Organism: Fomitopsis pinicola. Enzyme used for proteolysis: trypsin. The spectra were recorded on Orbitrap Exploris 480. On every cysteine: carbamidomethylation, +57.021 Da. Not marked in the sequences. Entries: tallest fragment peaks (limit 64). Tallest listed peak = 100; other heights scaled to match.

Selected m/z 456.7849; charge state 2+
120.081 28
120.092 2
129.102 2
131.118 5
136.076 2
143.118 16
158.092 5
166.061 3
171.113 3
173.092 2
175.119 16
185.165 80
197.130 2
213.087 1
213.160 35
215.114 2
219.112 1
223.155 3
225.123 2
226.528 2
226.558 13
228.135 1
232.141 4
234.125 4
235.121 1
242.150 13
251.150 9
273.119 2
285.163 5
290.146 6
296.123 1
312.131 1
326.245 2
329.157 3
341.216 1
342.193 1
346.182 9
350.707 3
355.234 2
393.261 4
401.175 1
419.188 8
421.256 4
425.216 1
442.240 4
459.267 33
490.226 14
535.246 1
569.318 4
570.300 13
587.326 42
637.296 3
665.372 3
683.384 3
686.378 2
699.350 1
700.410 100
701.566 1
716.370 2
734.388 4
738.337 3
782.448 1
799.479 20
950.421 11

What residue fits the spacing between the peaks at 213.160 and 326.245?
The separation is 113.085, consistent with leucine or isoleucine (L/I) at residue mass 113.084.

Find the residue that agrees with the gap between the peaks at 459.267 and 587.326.
The gap is 128.059, which matches glutamine (Q), residue mass 128.059.

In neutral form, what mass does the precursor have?
It comes to 911.555 Da, via (m/z − 1.00728) × 2.

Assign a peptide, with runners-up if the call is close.
IVIQLNGR
Est. probability: 99%

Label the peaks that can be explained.
158.092 (y1-NH3); 175.119 (y1); 185.165 (a2); 213.160 (b2); 215.114 (y2-NH3); 228.135 (int LN); 232.141 (y2); 242.150 (int IQ); 326.245 (b3); 329.157 (y3-NH3); 341.216 (int VIQ); 342.193 (y6-NH3²⁺); 346.182 (y3); 350.707 (y6²⁺); 355.234 (int IQL); 442.240 (y4-NH3); 459.267 (y4); 570.300 (y5-NH3); 587.326 (y5); 683.384 (y6-NH3); 700.410 (y6); 782.448 (y7-NH3); 799.479 (y7)
Another precursor seems to contribute: GLLHPDTFAEDR, charge 3, m/z 457.56; its peaks: 171.113 (b2); 290.146 (y2); 419.188 (y3); 421.256 (b4); 490.226 (y4); 637.296 (y5); 734.388 (b7); 738.337 (y6); 950.421 (y8)